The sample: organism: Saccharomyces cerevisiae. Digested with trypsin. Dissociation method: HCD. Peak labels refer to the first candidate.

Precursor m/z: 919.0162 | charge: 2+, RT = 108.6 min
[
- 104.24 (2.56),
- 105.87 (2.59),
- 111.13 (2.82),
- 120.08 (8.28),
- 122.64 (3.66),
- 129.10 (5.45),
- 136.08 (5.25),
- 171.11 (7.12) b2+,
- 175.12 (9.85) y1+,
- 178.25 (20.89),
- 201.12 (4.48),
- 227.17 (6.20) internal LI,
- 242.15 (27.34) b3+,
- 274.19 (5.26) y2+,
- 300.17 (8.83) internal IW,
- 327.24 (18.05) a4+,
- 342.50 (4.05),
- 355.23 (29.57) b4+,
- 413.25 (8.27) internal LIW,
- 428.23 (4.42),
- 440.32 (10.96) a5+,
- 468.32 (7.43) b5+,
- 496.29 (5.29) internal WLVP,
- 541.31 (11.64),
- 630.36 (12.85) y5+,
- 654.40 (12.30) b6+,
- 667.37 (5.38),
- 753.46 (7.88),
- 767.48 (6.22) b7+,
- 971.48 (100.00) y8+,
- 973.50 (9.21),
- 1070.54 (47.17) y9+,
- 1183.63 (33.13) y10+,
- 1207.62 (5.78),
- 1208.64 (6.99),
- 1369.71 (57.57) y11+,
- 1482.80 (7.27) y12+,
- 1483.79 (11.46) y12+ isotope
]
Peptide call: LGALIWLVPEDINEVR
Confidence: confident
Elemental formula: C85H137N21O24
Monoisotopic mass: 1836.0145 Da
Precursor mass error: +1.8 ppm
Measured neutral mass: 1836.018 Da
Order taken from the database: L1-G2, P9-D11, I12-E14